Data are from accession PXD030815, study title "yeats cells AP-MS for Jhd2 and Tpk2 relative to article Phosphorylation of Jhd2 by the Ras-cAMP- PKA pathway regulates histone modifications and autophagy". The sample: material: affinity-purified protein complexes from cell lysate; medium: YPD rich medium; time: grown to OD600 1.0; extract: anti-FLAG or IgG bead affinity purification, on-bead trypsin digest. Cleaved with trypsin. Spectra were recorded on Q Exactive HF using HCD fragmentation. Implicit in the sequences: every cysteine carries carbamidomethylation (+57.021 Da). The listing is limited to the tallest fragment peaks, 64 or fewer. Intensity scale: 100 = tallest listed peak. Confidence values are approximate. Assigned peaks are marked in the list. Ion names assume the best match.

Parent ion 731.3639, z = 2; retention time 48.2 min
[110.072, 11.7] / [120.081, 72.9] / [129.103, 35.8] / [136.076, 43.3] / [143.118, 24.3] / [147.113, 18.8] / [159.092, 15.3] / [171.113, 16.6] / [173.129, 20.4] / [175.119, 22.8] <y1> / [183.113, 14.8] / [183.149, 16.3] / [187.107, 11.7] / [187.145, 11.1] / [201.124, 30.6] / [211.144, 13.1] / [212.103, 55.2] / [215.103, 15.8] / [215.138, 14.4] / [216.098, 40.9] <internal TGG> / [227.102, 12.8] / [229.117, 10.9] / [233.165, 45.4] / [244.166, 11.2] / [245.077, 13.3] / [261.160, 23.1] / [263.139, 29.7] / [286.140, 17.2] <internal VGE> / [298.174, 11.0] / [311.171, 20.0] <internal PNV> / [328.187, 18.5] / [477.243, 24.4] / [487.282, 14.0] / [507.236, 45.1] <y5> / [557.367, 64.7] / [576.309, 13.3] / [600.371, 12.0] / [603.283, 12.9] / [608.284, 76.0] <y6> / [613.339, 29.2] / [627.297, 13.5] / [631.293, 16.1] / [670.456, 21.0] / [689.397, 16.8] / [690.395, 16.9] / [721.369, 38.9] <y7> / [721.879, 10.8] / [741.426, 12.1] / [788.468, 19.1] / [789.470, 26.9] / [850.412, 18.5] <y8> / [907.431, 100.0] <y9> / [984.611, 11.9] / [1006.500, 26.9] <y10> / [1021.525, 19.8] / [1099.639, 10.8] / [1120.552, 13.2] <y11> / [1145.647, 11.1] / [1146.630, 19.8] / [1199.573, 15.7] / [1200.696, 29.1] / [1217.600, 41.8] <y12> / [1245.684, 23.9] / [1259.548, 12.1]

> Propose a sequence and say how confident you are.
1) LMPNVGEITGGSMR	0.99

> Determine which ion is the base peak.
m/z 907.431 is labelled y9, which refers to the last 9 residues (GEITGGSMR), charge 1+.

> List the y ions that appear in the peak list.
y1, y5, y6, y7, y8, y9, y10, y11 and y12.

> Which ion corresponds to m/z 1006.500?
m/z 1006.500 represents y10, namely the last 10 residues (VGEITGGSMR), charge 1+.